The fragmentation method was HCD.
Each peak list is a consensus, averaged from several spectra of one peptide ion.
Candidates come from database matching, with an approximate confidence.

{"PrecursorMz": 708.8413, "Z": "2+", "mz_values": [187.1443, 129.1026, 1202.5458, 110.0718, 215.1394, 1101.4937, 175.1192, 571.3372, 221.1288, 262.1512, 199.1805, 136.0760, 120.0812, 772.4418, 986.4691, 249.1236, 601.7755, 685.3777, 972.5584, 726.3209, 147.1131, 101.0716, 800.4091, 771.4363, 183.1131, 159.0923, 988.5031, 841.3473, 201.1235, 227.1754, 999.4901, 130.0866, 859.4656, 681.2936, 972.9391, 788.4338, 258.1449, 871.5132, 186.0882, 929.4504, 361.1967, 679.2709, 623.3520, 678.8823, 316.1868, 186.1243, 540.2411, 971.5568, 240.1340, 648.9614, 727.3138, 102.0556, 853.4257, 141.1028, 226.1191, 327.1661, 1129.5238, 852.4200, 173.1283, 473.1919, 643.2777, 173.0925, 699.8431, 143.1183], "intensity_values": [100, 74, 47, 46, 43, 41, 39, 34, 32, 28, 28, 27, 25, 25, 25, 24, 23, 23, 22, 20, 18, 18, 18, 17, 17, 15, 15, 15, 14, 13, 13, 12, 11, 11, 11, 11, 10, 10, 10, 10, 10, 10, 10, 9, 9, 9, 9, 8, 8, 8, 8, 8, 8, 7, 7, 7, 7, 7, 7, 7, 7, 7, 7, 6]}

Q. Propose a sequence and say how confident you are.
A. TLTN[+0.9840]GEDNPLWR
Confidence: firm, 99%
Other possibilities: n/a

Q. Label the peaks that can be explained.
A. y1 175.1192 | y2 361.1967 | y4 571.3372 | y5 685.3777 | y6 800.4091 | y7 929.4504 | y8 986.4691 | y9 1101.4937 | y10 1202.5458 | y10²⁺ 601.7755 | b2 215.1394 | b3 316.1868 | a2 187.1443 | p-H2O²⁺ 699.8431 | E immonium 102.0556 | W immonium 159.0923

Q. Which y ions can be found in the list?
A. y1, y2, y4, y5, y6, y7, y8, y9 and y10.

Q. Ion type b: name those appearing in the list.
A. b2 and b3.

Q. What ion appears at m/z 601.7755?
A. The ion observed at m/z 601.7755 is y10²⁺. It represents the last 10 residues (TNGEDNPLWR), charge 2+.